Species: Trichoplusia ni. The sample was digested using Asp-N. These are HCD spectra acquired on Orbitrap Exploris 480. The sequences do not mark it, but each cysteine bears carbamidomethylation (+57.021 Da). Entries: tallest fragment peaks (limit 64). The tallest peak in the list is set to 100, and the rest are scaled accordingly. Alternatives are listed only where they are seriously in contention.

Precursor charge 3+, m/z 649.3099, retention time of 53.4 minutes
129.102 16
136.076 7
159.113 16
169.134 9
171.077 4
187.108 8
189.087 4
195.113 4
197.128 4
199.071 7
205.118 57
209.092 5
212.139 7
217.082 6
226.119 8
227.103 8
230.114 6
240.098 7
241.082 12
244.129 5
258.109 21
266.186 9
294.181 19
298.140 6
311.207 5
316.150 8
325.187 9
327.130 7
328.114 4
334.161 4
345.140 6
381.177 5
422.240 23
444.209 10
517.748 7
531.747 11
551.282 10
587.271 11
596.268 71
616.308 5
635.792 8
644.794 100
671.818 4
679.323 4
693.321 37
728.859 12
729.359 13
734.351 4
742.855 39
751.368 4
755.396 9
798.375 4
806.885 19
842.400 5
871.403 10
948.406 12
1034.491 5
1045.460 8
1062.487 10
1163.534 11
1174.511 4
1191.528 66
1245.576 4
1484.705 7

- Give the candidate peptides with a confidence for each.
  DKSERPEGYEPPVQESV (98%)

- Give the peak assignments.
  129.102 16 none
136.076 7 immonium Y
159.113 16 none
169.134 9 internal PV-CO
171.077 4 none
187.108 8 y2-H2O
189.087 4 internal SE-CO
195.113 4 internal PP
197.128 4 internal PV
199.071 7 internal SE-H2O
205.118 57 y2
209.092 5 none
212.139 7 none
217.082 6 internal SE
226.119 8 b2-H2O
227.103 8 b2-NH3
230.114 6 internal QE-CO
240.098 7 internal QE-H2O
241.082 12 none
244.129 5 b2
258.109 21 internal QE
266.186 9 none
294.181 19 internal PPV
298.140 6 none
311.207 5 none
316.150 8 y3-H2O
325.187 9 internal PVQ
327.130 7 internal QES-H2O
328.114 4 none
334.161 4 y3
345.140 6 internal QES
381.177 5 none
422.240 23 internal PPVQ
444.209 10 y4-H2O
517.748 7 none
531.747 11 b9 2+
551.282 10 internal PPVQE
587.271 11 none
596.268 71 b10 2+
616.308 5 b5
635.792 8 b11-H2O 2+
644.794 100 b11 2+
671.818 4 none
679.323 4 none
693.321 37 b12 2+
728.859 12 none
729.359 13 none
734.351 4 none
742.855 39 b13 2+
751.368 4 none
755.396 9 y7
798.375 4 b14-NH3 2+
806.885 19 b14 2+
842.400 5 b7
871.403 10 b15 2+
948.406 12 none
1034.491 5 a9
1045.460 8 b9-NH3
1062.487 10 b9
1163.534 11 a10
1174.511 4 b10-NH3
1191.528 66 b10
1245.576 4 none
1484.705 7 b13

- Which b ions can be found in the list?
  b2, b5, b7, b9, b10, b11, b12, b13, b14 and b15.

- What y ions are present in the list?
  y2, y3 and y7.